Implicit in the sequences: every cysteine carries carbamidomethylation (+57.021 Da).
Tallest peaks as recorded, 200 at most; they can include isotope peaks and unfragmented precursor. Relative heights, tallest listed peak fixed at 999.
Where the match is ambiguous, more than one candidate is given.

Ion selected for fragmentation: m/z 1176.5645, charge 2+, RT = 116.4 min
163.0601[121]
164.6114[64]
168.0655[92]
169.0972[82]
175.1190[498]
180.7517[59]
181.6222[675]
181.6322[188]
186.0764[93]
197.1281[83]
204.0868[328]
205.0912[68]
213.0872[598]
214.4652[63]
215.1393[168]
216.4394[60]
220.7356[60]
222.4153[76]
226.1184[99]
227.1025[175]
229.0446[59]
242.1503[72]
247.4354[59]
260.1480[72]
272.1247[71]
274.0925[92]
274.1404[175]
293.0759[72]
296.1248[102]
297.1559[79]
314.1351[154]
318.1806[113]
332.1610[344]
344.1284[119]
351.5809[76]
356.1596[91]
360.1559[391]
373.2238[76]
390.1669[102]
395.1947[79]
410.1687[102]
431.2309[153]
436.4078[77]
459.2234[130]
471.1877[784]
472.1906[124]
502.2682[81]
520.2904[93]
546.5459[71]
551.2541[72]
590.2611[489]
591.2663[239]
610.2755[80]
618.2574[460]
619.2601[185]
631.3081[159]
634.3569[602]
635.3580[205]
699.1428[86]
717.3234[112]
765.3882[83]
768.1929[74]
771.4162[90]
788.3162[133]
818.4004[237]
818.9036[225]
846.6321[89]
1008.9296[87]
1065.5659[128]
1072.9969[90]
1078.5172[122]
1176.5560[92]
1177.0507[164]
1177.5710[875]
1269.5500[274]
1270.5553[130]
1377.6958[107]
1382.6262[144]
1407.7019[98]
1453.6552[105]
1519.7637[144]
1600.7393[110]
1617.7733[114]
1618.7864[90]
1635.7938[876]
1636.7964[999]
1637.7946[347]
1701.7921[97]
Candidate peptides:
#1 [-17.0265]-QFPDFVPMDIDTDTIPFKDK, probable
Modified residues: cyclisation to pyroglutamate on the N-terminus
Molecular formula: C109H158N22O34S
Monoisotopic mass: 2351.1032 Da
Precursor error: +4.8 ppm
Intensity explained: 44%
Bond coverage: 6 of 19
From protein: ATP-dependent RNA helicase (Ddx55, G3HX41)
Location: 470-489
Protein's organism: Cricetulus griseus
Measured neutral mass: 2351.114 Da
What each peak is:
  344.1284 int(PMD)
  356.1596 b3
  360.1559 int(FPD)
  373.2238 int(PFK)
  459.2234 int(PDFV)
  471.1877 b4
  472.1906 b4 13C
  590.2611 a5
  591.2663 a5 13C
  618.2574 b5
  619.2601 b5 13C
  634.3569 y5
  635.3580 y5 13C
  717.3234 b6
  818.4004 y14²⁺
  818.9036 y14²⁺ 13C
  1176.5560 parent²⁺
  1177.0507 parent²⁺ 13C
  1407.7019 y12
  1617.7733 y14-H2O
  1618.7864 y14-H2O 13C
  1635.7938 y14
  1636.7964 y14 13C
  1637.7946 y14 13C2

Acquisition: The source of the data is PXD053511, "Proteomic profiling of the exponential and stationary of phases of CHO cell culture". Species sampled: Cricetulus griseus. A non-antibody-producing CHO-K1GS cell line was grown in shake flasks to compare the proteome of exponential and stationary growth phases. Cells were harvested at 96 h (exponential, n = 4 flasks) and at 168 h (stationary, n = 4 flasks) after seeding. Recorded for this sample: strain: CHO-K1GS (non-antibody producing); material: cell pellet; medium: CD FortiCHO with 4 mM L-glutamine; treatment: cycloheximide before harvest; dose: 100 µg/ml for 5 min; time: 96 h (exponential phase). Proteolytic enzyme: trypsin. The measurements used Orbitrap Eclipse as the mass spectrometer and HCD for fragmentation.